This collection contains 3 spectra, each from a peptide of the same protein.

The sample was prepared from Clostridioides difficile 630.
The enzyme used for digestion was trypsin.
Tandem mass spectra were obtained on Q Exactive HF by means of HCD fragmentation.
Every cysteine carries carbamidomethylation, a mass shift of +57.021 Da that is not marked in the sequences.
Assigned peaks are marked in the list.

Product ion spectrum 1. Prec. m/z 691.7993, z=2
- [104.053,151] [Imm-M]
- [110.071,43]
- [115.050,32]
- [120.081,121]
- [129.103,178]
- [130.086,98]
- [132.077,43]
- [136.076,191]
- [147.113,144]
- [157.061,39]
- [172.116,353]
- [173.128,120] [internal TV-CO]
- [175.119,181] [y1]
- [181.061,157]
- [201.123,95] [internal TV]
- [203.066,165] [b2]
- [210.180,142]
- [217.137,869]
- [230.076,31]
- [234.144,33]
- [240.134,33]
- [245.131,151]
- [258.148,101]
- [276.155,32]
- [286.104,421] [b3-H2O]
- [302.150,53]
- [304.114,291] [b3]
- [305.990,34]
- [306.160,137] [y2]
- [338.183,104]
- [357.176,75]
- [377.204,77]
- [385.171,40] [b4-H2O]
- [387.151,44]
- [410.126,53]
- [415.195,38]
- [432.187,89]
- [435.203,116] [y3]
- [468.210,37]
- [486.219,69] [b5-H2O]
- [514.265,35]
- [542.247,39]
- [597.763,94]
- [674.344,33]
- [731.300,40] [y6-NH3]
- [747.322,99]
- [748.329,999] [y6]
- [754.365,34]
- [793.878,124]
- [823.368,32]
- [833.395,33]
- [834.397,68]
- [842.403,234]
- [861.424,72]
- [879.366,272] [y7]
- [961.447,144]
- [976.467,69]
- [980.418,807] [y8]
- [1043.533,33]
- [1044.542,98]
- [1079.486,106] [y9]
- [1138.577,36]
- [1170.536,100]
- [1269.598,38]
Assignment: SDTVTMPTDEMR - 99%

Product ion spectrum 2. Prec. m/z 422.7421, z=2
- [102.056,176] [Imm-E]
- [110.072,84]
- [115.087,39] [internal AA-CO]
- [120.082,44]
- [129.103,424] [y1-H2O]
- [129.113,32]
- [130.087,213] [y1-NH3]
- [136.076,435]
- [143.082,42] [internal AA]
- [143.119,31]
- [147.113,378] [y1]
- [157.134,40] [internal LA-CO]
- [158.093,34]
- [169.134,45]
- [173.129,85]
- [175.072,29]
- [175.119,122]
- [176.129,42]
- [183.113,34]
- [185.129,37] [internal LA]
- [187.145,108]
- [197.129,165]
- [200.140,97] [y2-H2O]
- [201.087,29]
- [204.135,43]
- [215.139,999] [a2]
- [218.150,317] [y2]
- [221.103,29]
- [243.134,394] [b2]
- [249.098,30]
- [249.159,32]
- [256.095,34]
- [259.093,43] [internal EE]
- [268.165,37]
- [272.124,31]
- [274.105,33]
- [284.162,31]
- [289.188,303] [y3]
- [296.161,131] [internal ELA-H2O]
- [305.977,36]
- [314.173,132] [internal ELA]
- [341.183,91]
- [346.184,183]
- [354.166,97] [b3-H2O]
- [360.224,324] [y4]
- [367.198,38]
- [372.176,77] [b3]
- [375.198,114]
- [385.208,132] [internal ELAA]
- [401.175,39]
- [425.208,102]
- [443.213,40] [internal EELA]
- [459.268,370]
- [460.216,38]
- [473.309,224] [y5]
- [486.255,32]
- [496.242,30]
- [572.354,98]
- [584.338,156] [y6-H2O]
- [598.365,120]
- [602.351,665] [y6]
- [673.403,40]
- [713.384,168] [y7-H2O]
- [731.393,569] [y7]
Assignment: LEELAAAK - 99%

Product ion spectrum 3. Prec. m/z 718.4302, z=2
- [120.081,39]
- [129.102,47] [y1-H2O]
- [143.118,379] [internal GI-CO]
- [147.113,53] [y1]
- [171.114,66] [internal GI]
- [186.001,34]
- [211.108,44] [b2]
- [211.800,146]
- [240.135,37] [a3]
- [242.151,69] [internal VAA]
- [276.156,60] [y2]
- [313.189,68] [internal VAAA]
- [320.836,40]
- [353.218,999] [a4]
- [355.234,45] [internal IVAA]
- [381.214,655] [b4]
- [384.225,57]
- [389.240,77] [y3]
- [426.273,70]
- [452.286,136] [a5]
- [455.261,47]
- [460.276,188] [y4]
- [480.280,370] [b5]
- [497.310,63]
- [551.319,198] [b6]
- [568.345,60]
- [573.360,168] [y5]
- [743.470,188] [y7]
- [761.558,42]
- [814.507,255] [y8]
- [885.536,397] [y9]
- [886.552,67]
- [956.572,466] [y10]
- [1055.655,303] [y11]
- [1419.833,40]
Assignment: [Gln->pyro-Glu]-QVGIVAAAGIIAIEK - 99%

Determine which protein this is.
Low specificity L-threonine aldolase (ltaE, Q182T0).

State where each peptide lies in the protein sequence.
SDTVTMPTDEMR (8-19), LEELAAAK (41-48), QVGIVAAAGIIAIEK (233-247).

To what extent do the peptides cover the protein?
Sequence coverage: 35/344 residues, 10%.